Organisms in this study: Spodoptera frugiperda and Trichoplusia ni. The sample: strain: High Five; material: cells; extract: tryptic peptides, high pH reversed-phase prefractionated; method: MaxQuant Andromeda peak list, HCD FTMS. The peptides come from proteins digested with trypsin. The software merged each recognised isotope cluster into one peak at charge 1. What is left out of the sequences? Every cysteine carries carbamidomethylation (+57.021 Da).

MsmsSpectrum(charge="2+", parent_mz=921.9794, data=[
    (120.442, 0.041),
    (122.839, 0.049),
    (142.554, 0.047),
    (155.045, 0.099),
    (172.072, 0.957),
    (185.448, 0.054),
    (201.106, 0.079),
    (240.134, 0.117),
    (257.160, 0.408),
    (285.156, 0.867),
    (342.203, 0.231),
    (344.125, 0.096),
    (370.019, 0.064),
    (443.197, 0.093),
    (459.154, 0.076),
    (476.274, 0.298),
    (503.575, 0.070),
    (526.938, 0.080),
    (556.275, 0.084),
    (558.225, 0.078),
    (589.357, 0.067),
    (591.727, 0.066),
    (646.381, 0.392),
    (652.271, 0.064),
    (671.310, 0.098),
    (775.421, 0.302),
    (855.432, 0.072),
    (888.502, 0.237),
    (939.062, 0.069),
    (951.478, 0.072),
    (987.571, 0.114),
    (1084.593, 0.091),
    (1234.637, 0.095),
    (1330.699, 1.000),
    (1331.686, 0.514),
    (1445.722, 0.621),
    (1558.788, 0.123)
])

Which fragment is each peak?
1330.699 [y12] | 172.072 [b2] | 285.156 [b3] | 1445.722 [y13] | 257.160 [a3] | 646.381 [y6] | 775.421 [y7] | 476.274 [y4] | 888.502 [y8] | 342.203 [int(IID)] | 1558.788 [y14] | 987.571 [y9] | 155.045 [b2-17] | 443.197 [int(PMDV)] | 1084.593 [y10-18] | 459.154 [int(DPMD)] | 589.357 [y5]

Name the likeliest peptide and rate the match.
GNIIDPMDVIEGITLDK
Estimated confidence: 99%
Also possible: none

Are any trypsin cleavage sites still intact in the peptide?
No.

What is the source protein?
valine--tRNA ligase (LOC113505078, A0A7E5WSX0, Trichoplusia ni), residues 590 to 606.

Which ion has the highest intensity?
m/z 1330.699 represents y12, namely the last 12 residues (PMDVIEGITLDK), charge 1+.